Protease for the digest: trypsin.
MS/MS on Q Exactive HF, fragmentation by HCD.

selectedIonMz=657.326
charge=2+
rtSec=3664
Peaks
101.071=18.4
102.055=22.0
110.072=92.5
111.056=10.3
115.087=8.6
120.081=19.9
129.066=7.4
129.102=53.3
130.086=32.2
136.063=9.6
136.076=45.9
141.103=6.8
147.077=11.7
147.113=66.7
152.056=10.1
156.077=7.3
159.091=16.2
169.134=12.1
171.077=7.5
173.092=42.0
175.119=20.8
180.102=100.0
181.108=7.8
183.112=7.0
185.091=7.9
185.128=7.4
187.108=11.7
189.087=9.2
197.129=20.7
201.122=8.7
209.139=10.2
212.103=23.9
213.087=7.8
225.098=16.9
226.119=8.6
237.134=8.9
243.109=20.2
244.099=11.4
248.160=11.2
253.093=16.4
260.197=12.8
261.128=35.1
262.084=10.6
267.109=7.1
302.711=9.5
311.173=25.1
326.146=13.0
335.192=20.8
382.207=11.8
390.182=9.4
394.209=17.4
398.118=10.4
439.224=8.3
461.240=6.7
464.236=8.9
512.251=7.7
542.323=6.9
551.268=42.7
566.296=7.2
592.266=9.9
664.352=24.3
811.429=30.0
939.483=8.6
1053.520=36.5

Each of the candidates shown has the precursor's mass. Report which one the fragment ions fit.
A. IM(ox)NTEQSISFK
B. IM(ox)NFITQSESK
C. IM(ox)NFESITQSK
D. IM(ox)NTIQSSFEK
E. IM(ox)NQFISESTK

Answer: E, IM(ox)NQFISESTK. b and y ions matched: 4 for A, 4 for B, 4 for C, 4 for D and 10 for E.

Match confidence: secure
Labelled peaks: immonium Q (101.071), immonium E (102.055), immonium F (120.081), y(1)-H2O (129.102), y(1)-NH3 (130.086), y(1) (147.113), b(2)-CH4SO (197.129), y(2) (248.160), b(2) (261.128), b(3)-CH4SO (311.173), y(3) (335.192), y(8)-H2O²⁺ (461.240), y(4) (464.236), y(5) (551.268), y(10)-NH3²⁺ (592.266), y(6) (664.352), y(7) (811.429), y(8) (939.483), y(9) (1053.520)